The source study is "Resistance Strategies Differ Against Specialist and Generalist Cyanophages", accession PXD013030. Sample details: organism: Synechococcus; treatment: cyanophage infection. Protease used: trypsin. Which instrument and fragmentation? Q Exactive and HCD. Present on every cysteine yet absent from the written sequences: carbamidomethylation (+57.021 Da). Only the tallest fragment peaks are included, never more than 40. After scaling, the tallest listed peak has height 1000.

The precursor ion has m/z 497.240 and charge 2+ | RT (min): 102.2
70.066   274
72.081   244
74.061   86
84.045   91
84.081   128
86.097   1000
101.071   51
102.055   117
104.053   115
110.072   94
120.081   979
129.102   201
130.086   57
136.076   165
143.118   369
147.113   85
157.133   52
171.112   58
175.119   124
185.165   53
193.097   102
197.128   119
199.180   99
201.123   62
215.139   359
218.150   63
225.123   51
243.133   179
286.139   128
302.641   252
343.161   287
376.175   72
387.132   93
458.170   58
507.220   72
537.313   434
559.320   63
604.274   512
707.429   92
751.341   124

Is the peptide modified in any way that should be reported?
No reportable modification.

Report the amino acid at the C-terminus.
K = lysine.

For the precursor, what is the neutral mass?
Taking the proton mass 1.00728 off the m/z and then multiplying by 2 gives 992.465 Da.

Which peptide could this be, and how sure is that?
ELFPCEAK, 0.99

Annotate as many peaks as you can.
P immonium = 70.066, E-H2O immonium = 84.045, K-NH3 immonium = 84.081, L/I immonium = 86.097, a1 = 102.055, F immonium = 120.081, y1-H2O = 129.102, y1-NH3 = 130.086, y1 = 147.113, y2-NH3 = 201.123, a2 = 215.139, y2 = 218.150, b2-H2O = 225.123, b2 = 243.133, y5++ = 302.641, y6++ = 376.175, int. PCE = 387.132, int. PCEA = 458.170, y4 = 507.220, y5 = 604.274, y6 = 751.341